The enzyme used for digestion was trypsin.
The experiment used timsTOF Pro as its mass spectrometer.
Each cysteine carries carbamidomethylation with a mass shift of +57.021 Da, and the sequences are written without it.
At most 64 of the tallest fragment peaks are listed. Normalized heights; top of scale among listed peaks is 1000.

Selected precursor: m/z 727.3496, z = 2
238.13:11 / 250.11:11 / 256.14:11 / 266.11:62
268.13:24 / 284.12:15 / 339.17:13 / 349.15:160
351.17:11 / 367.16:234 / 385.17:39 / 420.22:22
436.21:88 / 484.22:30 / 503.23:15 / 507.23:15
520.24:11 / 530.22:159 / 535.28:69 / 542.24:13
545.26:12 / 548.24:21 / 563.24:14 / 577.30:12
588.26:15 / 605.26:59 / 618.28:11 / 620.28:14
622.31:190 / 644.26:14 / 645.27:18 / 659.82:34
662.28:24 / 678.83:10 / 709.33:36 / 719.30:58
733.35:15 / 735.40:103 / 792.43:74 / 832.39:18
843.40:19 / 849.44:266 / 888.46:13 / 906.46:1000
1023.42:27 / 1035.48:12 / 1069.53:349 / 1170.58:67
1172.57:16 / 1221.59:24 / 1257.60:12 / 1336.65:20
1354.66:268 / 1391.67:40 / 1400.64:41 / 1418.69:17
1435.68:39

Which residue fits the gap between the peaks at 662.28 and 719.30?
With a residue mass of 57.02, glycine (G) matches the gap of 57.02.

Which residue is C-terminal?
Arginine (R).

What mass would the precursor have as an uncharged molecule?
1452.685 Da = 2 × (m/z − 1.00728).

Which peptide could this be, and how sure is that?
(fo)-APSTYGGGLSVSSSR
Confidence in the match: fairly confident, 90%

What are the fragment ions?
{"b3-H2O": 266.11, "b3": 284.12, "b4-H2O": 367.16, "b4": 385.17, "y4": 436.21, "a5": 520.24, "b5-H2O": 530.22, "y5": 535.28, "b5": 548.24, "int PSTYGG": 563.24, "b6": 605.26, "y6": 622.31, "b7-H2O": 644.26, "b7": 662.28, "b8": 719.30, "y7": 735.40, "y8": 792.43, "b9": 832.39, "y9": 849.44, "y10-H2O": 888.46, "y10": 906.46, "y11": 1069.53, "y12": 1170.58, "y13": 1257.60, "y14-H2O": 1336.65, "y14": 1354.66}

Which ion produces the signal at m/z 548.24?
Ion: b5. m/z: 548.24. Corresponds to the first 5 residues (APSTY), charge 1+.

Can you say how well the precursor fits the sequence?
Error +0.1 ppm vs. calculated m/z 727.3495.

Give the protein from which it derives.
Keratin, type I cytoskeletal 14 (KRT14, P02533, Homo sapiens), residues 42 to 56.

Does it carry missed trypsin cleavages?
There are none.